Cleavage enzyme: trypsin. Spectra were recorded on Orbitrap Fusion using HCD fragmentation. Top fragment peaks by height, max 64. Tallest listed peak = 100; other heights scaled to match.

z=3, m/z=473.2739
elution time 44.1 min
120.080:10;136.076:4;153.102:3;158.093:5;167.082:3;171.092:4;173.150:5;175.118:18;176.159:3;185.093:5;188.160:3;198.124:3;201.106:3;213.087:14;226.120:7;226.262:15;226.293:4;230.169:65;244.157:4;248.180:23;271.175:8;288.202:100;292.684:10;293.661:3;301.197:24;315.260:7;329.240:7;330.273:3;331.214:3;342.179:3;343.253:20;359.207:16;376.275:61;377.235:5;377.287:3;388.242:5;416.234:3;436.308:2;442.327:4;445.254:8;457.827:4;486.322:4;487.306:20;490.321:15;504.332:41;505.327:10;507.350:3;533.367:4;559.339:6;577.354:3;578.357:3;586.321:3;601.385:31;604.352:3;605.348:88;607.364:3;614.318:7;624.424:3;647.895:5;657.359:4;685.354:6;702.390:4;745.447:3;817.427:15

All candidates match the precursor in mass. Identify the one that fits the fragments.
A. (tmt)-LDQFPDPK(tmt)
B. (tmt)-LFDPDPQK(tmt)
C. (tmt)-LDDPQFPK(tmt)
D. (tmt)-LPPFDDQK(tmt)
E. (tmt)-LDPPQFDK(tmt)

Answer: B
b and y ions with a match: 2 for A, 8 for B, 2 for C, 3 for D and 2 for E.

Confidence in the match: 0.99
Fragment assignments: y1 at 376.28; y2 at 504.33; y3 at 601.39; y3²⁺ at 301.20; b1 at 343.25; b2 at 490.32; b3 at 605.35; b5 at 817.43; y2-H2O at 486.32; y2-NH3 at 487.31; y2-NH3²⁺ at 244.16; y3-NH3²⁺ at 292.68; a1 at 315.26; a3 at 577.35; int. DP-CO at 185.09; int. PQ-CO at 198.12; int. DP at 213.09; int. PQ at 226.12; Imm-F at 120.08; whole tag at 230.17